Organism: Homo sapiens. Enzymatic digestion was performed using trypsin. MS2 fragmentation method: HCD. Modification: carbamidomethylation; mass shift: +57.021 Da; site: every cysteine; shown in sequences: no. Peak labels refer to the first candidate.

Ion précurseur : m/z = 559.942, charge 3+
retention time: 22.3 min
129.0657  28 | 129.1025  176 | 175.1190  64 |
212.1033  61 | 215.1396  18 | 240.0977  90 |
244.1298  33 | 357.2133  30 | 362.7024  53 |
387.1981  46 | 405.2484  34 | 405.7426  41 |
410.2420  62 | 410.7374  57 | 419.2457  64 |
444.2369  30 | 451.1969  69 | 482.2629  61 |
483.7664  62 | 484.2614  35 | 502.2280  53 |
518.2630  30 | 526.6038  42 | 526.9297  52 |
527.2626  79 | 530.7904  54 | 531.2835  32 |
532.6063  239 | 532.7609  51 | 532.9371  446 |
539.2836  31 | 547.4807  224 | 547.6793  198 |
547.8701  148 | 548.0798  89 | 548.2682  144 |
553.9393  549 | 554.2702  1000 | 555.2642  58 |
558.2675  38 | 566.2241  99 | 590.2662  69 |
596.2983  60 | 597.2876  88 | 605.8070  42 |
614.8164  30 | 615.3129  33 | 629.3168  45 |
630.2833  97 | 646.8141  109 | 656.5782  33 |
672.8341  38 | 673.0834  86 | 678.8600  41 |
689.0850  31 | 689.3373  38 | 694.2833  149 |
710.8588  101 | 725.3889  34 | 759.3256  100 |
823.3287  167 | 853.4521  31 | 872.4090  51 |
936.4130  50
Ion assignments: 175.1190: y1, 240.0977: b2-H2O, 244.1298: internal-DK, 357.2133: internal-KID, 362.7024: b6-H2O++, 387.1981: y3-CH4SO, 419.2457: b7-H2O++, 451.1969: y3, 482.2629: b4-NH3, 483.7664: b8-H2O++, 484.2614: b8-NH3++, 502.2280: y4-CH4SO, 532.7609: y8++, 553.9393: precursor-H2O+++, 554.2702: precursor-NH3+++, 558.2675: y9-CH4SO++, 566.2241: y4, 590.2662: y9++, 596.2983: b5-H2O, 597.2876: b5-NH3, 605.8070: b10-NH3++, 614.8164: y10-CH4SO++, 615.3129: y10-CH4SO++ M+1, 630.2833: y5-CH4SO, 646.8141: y10++, 678.8600: y11-CH4SO++, 694.2833: y5, 710.8588: y11++, 725.3889: b6-NH3, 759.3256: y6-CH4SO, 823.3287: y6, 872.4090: y7-CH4SO, 936.4130: y7
Best match: QEKIDKLEQDM(ox)ER, probability 99%
Modifications: oxidation on M11
Elemental formula: C68H116N20O27S
Calculated monoisotopic mass: 1676.8039 Da
Share of listed intensity explained: 58%
Protein match: Zinc finger CCCH domain-containing protein 15 (ZC3H15, Q8WU90)
Species: Homo sapiens
Precursor neutral mass: 1676.804 Da
Residues the ladder does not order: Q1-E2, M11-E12